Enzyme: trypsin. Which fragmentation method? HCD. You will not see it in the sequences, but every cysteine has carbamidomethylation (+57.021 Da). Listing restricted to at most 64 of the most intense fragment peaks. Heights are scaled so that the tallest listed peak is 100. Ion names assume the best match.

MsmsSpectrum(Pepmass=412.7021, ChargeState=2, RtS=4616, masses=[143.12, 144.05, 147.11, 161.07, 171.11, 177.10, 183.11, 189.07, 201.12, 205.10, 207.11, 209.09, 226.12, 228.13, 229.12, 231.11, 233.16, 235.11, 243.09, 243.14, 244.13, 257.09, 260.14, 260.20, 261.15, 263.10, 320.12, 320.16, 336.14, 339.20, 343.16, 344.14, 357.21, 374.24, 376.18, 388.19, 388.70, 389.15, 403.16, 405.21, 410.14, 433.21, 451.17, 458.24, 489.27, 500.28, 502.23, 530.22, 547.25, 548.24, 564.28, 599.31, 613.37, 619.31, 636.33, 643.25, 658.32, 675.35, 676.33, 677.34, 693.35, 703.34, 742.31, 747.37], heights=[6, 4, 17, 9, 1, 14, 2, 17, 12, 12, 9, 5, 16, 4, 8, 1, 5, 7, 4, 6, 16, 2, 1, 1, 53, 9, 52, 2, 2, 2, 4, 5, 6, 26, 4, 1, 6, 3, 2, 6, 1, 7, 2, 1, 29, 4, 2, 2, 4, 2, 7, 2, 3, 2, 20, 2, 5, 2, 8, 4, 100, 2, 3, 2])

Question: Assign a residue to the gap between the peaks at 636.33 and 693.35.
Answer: Here the gap is 57.02, a match for glycine (G) with its residue mass of 57.02.

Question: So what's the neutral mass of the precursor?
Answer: Evaluating 2 × (m/z − 1.00728) gives 823.390 Da.

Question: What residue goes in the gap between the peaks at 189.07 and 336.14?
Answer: The gap is 147.07, which matches phenylalanine (F), residue mass 147.07.

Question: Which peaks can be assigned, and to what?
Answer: 147.11 = y1 +K, 261.15 = y2 +N, 374.24 = y3 +L, 489.27 = y4 +D, 636.33 = y5 +F, 693.35 = y6 +G, 189.07 = b2 +MG, 336.14 = b3 +F, 451.17 = b4 +D, 243.14 = y2-H2O, 244.13 = y2-NH3, 357.21 = y3-NH3, 619.31 = y5-NH3, 676.33 = y6-NH3, 161.07 = a2, 177.10 = internal-GF-CO, 201.12 = internal-DL-CO, 205.10 = internal-GF, 228.13 = internal-LN, 229.12 = internal-DL, 235.11 = internal-FD-CO, 263.10 = internal-FD, 320.12 = internal-GFD, 343.16 = internal-DLN, 376.18 = internal-FDL, 433.21 = internal-GFDL

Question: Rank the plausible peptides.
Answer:
1. MGFDLNK	99%

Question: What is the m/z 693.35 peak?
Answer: m/z 693.35: y6, the last 6 residues (GFDLNK), charge 1+.